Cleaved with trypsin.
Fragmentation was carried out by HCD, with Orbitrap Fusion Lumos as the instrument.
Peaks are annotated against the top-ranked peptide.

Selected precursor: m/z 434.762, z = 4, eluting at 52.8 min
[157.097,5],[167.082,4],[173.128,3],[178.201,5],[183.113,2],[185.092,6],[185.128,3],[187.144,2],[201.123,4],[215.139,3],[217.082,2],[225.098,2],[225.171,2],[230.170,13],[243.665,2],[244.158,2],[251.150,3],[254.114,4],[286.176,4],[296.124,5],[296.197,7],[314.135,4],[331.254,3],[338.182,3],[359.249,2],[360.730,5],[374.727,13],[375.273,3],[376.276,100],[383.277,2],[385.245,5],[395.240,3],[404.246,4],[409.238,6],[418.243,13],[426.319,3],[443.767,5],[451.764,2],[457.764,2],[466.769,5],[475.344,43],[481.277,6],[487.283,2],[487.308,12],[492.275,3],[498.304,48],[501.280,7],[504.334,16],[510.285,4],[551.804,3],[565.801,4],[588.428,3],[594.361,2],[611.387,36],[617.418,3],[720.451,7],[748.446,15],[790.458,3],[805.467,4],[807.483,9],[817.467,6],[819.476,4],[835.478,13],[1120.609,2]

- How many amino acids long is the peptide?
  Residue count: 13.

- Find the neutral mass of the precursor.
  Using (m/z − 1.00728) × 4, the mass is 1735.019 Da.

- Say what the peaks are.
  157.097  int(SP-CO)
167.082  int(SP-H2O)
185.092  int(SP)
217.082  int(SE)
225.098  int(HS)
230.170  cleaved tag
251.150  int(LH)
296.124  int(PSE-H2O)
314.135  int(PSE)
338.182  int(LHS)
359.249  y1-NH3
374.727  b6++
376.276  y1
383.277  b3
409.238  b7-H2O++
418.243  b7++
457.764  b8-H2O++
466.769  b8++
475.344  y2
481.277  b4-NH3
498.304  b4
501.280  b9-H2O++
510.285  b9++
565.801  b10-H2O++
588.428  y3
594.361  b5-NH3
611.387  b5
720.451  a6
748.446  b6
807.483  a7
817.467  b7-H2O
835.478  b7

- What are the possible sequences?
  RLIDLHSPSEIVK[TMT6plex] (confidence 0.99)

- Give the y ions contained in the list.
  y1, y2 and y3.

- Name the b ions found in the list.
  b3, b4, b5, b6, b7, b8 and b9.

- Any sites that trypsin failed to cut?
  It contains 1, located after R1.